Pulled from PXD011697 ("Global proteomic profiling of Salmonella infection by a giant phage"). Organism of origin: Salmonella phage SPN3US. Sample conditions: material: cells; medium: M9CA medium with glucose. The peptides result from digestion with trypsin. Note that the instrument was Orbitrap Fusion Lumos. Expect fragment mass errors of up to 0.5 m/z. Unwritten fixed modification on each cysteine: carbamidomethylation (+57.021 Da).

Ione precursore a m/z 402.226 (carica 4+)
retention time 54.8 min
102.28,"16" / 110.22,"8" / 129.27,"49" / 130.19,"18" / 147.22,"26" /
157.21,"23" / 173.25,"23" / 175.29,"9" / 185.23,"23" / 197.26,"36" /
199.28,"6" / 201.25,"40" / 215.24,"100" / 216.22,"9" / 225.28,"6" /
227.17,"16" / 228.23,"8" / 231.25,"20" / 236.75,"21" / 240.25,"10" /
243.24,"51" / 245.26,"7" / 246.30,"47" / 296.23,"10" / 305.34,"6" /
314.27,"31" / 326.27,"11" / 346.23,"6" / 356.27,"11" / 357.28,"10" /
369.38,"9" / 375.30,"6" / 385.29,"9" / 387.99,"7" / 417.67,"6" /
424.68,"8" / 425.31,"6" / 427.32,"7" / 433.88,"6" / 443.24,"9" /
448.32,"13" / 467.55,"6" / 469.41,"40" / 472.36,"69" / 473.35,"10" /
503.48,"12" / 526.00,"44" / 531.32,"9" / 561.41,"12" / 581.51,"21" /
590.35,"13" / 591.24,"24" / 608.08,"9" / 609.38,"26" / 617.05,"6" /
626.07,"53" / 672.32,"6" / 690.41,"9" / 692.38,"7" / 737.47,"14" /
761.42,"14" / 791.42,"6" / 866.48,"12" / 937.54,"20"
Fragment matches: 147.22 y1 +K | 246.30 y2 +V | 375.30 y3 +E | 472.36 y4 +P | 236.75 y4++ | 609.38 y5 +H | 305.34 y5++ | 737.47 y6 +K | 369.38 y6++ | 866.48 y7 +E | 433.88 y7++ | 937.54 y8 +A | 469.41 y8++ | 526.00 y9++ +L | 590.35 y10++ +E | 626.07 y11++ +A | 417.67 y11+++ | 243.24 b2 +LE | 356.27 b3 +I | 427.32 b4 +A | 129.27 y1-H2O | 581.51 y10-H2O++ | 225.28 b2-H2O | 215.24 a2 | 110.22 imm. H | 473.35 y4 M+1
Proposed sequence: LEIAELAEKHPEVK
P(correct): 99%
Modifications: none; Chemical formula: C72H120N18O23; Monoisotopic mass: 1604.8774 Da; Share of listed intensity explained: 57%